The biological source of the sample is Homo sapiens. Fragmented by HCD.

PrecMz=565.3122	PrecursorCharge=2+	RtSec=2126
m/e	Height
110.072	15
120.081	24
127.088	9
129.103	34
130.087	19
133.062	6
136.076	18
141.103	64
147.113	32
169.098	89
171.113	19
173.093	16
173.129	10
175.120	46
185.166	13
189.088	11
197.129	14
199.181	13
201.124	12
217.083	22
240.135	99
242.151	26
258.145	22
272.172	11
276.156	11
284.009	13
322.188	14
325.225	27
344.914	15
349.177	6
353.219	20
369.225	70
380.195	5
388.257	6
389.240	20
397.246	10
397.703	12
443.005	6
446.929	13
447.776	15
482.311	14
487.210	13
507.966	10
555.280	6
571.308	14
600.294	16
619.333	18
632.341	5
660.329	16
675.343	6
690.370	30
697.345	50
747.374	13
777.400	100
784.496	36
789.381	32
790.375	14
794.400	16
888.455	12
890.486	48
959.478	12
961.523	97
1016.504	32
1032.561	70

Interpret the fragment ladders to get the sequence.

The precursor, m/z 565.3122 with charge state 2+, has neutral mass 1128.610 Da.

y series, C-terminal end first, starting from the mass of water plus a proton (19.018):
y1 147.113: +128.095 = K
y2 276.156: +129.043 = E
y3 389.240: +113.084 = L/I
y5 619.333: +230.093 = a gap (could be E + T, or M + V, in either order)
y6 690.370: +71.037 = A
y7 777.400: +87.030 = S
y8 890.486: +113.086 = L/I
y9 961.523: +71.037 = A
y10 1032.561: +71.038 = A
From the end of the y ladder to the whole peptide (MH+): 97.06 = P

b series, read from the N-terminus, starting from a proton (1.007):
b2 169.098: +168.091 = a gap (could be A + P, in either order)
b3 240.135: +71.037 = A
b4 353.219: +113.084 = L/I

Sequence with mass gaps: PAALSA[230.093]LEK. L stands for leucine or isoleucine, which have the same mass.

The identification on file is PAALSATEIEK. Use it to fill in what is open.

TE weighs 230.090, for the gap of 230.093.
Whole peptide: calculated 1128.603 Da, measured 1128.610.

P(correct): 0.99
Annotated peaks: 129.103 (y1-H2O); 130.087 (y1-NH3); 141.103 (a2); 147.113 (y1); 169.098 (b2); 173.093 (int AT); 173.129 (int LS-CO); 201.124 (int LS); 240.135 (b3); 258.145 (y2-H2O); 276.156 (y2); 325.225 (a4); 353.219 (b4); 380.195 (y7-H2O++); 389.240 (y3); 619.333 (y5); 690.370 (y6); 777.400 (y7); 890.486 (y8); 961.523 (y9); 1032.561 (y10)